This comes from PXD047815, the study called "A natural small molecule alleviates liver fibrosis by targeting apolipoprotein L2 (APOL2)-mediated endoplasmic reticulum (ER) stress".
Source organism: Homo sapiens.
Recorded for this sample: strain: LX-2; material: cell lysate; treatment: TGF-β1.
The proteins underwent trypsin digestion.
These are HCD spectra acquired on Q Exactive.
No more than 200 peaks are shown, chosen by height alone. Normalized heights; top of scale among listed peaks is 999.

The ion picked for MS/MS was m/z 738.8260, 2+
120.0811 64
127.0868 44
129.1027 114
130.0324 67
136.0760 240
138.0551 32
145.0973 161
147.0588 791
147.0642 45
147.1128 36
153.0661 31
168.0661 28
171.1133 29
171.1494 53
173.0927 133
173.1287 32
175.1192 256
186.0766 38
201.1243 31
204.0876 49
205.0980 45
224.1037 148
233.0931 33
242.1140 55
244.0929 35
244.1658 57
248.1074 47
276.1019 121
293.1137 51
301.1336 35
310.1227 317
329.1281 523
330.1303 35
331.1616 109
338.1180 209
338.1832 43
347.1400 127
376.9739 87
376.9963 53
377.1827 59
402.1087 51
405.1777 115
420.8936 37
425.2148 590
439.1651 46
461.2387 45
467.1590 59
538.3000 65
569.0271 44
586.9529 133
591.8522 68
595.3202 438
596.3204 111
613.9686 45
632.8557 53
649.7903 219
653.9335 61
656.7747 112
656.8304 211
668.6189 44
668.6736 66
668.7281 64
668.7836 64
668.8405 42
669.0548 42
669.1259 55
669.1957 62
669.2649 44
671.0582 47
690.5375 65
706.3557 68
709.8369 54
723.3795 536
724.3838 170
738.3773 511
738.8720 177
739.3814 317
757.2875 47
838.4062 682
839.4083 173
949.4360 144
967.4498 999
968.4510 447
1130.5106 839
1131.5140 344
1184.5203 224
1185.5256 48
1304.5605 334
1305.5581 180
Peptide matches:
1) ATC[Propionamide]YEDQGISYR: near certain
PTMs: propionamide on C3; Molecular formula: C62H93N17O23S; Backbone bonds with an ion: 10 of 11; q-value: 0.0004; Protein match: Tissue-type plasminogen activator (PLAT, P00750); Protein positions: 125-136; Species: Homo sapiens
Matched peaks: 175.1192 y1 | 338.1832 y2 | 425.2148 y3 | 538.3000 y4 | 595.3202 y5 | 723.3795 y6 | 838.4062 y7 | 967.4498 y8 | 1130.5106 y9 | 1304.5605 y10 | 173.0927 b2 | 347.1400 b3 | 706.3557 y6-NH3 | 949.4360 y8-H2O | 329.1281 b3-H2O | 145.0973 a2 | 171.1133 internal-GI | 173.1287 internal-IS-CO | 201.1243 internal-IS | 244.0929 internal-DQ | 248.1074 internal-TC[Propionamide]-CO | 276.1019 internal-TC[Propionamide] | 293.1137 internal-YE | 310.1227 internal-C[Propionamide]Y-CO | 338.1180 internal-C[Propionamide]Y | 439.1651 internal-TC[Propionamide]Y | 467.1590 internal-C[Propionamide]YE | 136.0760 immonium Y | 330.1303 b3-H2O 13C | 596.3204 y5 13C | 724.3838 y6 13C | 839.4083 y7 13C | 968.4510 y8 13C | 1131.5140 y9 13C | 1305.5581 y10 13C